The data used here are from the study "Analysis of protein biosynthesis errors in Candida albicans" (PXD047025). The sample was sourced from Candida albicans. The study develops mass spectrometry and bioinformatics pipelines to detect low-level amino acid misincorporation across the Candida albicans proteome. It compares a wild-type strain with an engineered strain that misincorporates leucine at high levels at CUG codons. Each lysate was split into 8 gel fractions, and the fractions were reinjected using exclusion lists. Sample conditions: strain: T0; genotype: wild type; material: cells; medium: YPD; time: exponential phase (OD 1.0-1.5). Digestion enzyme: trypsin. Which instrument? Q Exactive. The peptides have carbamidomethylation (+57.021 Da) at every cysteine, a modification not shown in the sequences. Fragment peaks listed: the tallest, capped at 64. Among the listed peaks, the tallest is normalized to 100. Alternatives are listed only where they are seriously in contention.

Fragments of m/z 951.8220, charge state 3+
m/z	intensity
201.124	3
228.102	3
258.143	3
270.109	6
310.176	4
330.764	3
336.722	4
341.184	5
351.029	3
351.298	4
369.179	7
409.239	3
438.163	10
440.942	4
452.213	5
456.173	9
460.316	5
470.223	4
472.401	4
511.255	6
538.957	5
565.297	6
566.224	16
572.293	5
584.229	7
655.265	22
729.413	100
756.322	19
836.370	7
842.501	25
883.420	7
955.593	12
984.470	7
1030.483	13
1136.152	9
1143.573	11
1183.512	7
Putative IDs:
* [Gln->pyro-Glu]-QDQTQATPGNIEKDEFLLIPGDVTIK [probable, 90%]
Chemical formula: C126H201N31O44
Theoretical neutral mass: 2852.4444 Da
Explained intensity: 68%
Cleavages seen: 8 of 25
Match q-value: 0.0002
Protein's organism: Candida albicans
Neutral mass: 2852.444 Da
Stretches of unproven order: Q1-T4, P8-L17, P20-D22, V23-K26
Peak assignments:
internal-VT 201.124
internal-EK 258.143
internal-PGD 270.109
internal-PGDV 369.179
b4-H2O 438.163
b4 456.173
y4 460.316
internal-PGDVT 470.223
internal-PGNIE 511.255
b5-H2O 566.224
b5 584.229
b6 655.265
y7 729.413
b7 756.322
y8 842.501
y9 955.593